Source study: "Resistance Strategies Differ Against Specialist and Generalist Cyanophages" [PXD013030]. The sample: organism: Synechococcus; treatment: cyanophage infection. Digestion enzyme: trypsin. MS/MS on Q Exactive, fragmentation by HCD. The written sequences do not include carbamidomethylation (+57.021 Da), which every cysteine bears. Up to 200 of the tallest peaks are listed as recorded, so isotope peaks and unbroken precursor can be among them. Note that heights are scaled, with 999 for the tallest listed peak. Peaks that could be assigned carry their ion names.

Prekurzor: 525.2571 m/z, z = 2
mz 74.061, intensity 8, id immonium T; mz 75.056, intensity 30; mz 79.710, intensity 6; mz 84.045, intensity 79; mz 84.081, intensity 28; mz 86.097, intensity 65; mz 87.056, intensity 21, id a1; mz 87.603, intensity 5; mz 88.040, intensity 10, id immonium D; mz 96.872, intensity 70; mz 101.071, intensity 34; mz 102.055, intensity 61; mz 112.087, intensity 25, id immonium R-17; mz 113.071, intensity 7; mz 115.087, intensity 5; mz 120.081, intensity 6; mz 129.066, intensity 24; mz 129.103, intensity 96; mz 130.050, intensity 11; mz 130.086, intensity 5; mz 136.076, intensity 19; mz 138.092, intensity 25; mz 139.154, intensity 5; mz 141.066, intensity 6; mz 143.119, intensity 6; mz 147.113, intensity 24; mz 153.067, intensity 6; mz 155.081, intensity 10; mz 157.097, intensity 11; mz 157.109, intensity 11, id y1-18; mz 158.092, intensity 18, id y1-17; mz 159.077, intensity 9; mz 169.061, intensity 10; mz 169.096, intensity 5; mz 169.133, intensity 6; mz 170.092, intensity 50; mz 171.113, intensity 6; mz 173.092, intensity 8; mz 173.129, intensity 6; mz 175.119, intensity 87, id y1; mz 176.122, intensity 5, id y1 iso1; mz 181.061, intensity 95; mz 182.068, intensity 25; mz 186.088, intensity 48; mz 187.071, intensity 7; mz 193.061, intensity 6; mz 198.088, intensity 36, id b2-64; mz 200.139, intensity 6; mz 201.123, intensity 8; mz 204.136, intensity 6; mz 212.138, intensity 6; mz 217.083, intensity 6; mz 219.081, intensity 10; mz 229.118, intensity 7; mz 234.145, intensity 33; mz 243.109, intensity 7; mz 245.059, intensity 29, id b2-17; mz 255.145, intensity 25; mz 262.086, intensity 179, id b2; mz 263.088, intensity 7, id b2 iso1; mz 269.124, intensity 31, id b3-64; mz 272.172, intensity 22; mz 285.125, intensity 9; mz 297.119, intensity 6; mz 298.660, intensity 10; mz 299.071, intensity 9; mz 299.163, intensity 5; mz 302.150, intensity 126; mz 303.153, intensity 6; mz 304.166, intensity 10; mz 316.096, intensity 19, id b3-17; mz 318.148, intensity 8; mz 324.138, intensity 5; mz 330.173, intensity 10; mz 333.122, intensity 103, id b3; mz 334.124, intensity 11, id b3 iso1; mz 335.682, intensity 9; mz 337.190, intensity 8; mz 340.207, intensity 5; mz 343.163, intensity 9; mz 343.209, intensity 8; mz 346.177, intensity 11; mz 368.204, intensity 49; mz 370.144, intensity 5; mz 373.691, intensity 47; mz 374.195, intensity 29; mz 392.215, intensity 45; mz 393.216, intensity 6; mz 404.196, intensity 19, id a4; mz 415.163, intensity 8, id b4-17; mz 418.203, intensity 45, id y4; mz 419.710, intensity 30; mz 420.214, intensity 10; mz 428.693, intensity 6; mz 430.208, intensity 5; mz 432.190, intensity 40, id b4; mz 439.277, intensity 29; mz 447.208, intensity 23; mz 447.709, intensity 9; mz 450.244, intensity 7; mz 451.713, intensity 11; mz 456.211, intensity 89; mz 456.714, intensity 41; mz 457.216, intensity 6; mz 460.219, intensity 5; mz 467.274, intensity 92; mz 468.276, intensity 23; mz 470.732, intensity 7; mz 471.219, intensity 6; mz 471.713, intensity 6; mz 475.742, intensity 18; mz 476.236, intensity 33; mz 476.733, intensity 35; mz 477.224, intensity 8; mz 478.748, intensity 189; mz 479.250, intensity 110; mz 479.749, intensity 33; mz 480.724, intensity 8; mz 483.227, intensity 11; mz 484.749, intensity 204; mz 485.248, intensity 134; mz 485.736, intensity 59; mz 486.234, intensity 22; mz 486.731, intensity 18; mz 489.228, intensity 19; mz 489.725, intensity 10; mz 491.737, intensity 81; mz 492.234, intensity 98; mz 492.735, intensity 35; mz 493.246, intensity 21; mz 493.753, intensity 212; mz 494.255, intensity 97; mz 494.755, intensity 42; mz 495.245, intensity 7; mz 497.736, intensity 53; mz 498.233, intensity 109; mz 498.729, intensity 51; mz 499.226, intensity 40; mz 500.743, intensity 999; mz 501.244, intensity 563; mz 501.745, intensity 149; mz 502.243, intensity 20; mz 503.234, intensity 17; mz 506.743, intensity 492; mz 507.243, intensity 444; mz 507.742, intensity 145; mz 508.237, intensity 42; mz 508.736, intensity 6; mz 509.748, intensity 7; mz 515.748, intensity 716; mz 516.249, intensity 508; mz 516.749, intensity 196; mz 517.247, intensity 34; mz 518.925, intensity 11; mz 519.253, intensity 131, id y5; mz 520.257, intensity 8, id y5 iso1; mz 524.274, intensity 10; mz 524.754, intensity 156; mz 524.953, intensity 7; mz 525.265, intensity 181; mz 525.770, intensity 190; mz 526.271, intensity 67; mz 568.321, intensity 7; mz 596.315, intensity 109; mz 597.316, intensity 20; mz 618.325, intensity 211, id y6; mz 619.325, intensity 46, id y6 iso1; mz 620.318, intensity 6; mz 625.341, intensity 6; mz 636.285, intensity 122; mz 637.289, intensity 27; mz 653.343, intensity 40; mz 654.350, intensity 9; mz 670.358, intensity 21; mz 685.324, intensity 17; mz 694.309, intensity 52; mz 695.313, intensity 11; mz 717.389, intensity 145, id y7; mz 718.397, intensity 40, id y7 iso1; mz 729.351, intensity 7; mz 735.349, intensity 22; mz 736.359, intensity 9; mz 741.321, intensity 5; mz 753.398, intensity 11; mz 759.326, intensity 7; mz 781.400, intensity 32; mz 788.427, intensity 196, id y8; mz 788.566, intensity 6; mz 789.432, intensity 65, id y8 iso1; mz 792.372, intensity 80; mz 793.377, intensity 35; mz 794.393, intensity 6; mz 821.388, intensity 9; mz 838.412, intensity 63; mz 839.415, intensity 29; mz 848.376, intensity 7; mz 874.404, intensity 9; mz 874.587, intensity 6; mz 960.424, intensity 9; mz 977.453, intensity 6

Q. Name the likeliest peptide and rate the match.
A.
  NM(+15.99)AVVTGADR, 99%

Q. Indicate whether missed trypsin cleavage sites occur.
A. Zero.

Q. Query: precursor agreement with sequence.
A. The mass error is +2.4 ppm, as the calculated m/z is 525.2558.

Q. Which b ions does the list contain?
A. b2, b3 and b4.